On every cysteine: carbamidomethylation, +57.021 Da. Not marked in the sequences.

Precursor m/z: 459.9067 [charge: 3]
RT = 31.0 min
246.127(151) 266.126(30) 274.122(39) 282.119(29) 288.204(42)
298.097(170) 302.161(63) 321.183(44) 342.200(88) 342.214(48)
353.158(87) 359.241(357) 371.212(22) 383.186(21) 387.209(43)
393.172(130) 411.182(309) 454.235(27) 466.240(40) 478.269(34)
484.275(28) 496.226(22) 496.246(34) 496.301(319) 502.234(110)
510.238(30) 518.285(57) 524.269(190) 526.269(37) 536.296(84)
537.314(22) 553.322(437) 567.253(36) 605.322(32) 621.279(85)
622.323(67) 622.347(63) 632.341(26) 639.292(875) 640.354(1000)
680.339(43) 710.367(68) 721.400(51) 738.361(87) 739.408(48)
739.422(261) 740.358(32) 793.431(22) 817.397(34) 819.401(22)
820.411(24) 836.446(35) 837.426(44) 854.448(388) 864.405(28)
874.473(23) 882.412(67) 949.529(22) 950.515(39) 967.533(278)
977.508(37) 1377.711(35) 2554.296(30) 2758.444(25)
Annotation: 288.20 y2+ +IR | 359.24 y3+ +A | 496.30 y4+ +H | 553.32 y5+ +G | 640.35 y6+ +S | 739.42 y7+ +V | 854.45 y8+ +D | 967.53 y9+ +L | 484.28 y9++ | 298.10 b2+ +HC | 411.18 b3+ +I | 524.27 b4+ +L | 639.29 b5+ +D | 738.36 b6+ +V | 882.41 b8+ +SG | 510.24 b9++ +H | 342.21 y3-NH3+ | 536.30 y5-NH3+ | 622.35 y6-H2O+ | 836.45 y8-H2O+ | 837.43 y8-NH3+ | 949.53 y9-H2O+ | 950.52 y9-NH3+ | 393.17 b3-H2O+ | 621.28 b5-H2O+ | 864.41 b8-H2O+ | 383.19 a3+ | 710.37 a6+ | 454.24 prec-NH3+++ | 1377.71 prec+ | 246.13 internal-CI-CO | 266.13 internal-GHA | 274.12 internal-CI | 282.12 internal-SGH | 342.20 internal-ILD | 353.16 internal-SGHA | 387.21 internal-CIL | 502.23 internal-CILD
Sequence: HCILDVSGHAIR (prob. 99%)
Modifications: only the fixed ones; Molecular formula: C58H96N20O17S; Bonds covered: 9 of 11; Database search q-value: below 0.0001; Precursor neutral mass: 1376.698 Da; Order not shown by the fragments: H1-C2, I11-R12

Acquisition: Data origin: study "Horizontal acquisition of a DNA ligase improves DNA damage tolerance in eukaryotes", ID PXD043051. Sample from Adineta vaga. Conditions of this sample: material: whole animal soluble protein extract. The proteins underwent trypsin digestion. Data were collected on timsTOF Pro.